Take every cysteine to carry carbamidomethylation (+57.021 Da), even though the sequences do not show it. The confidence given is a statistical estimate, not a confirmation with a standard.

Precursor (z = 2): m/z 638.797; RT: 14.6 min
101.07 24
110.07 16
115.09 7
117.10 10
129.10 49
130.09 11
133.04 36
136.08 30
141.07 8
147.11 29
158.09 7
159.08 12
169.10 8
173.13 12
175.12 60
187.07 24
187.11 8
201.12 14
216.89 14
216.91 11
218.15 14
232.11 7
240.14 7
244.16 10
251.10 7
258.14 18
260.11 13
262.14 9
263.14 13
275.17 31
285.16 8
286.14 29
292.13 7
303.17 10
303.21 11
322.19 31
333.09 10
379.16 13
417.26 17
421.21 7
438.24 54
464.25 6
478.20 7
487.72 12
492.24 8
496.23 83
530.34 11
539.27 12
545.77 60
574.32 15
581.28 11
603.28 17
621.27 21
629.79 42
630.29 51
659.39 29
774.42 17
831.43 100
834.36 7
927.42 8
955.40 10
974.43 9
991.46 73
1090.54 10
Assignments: immonium C(cam) = 133.04; y1-NH3 = 158.09; a2 = 159.08; y1 = 175.12; b2 = 187.07; int. VC-CO = 232.11; a3 = 258.14; int. VC = 260.11; b3 = 286.14; y2 = 303.21; int. CGD = 333.09; y3 = 417.26; y8-NH3(2+) = 487.72; y8(2+) = 496.23; y4 = 530.34; y9(2+) = 545.77; y10(2+) = 603.28; p-H2O(2+) = 629.79; p-NH3(2+) = 630.29; y5 = 659.39; y7 = 831.43; y8-NH3 = 974.43; y8 = 991.46; y9 = 1090.54
First choice: ADVCGDEINKR (90%)
Modifications: only the fixed ones | Monoisotopic mass: 1275.5877 Da | Backbone bonds with an ion: 9 of 10 | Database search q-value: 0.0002

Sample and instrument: Organism of origin: Giardia duodenalis assemblage B. Experimental condition: strain: WBC6; material: trophozoites; genotype: wild type (untransfected); medium: modified TYI-S-33. The proteins underwent trypsin digestion. Setup: Q Exactive HF, HCD.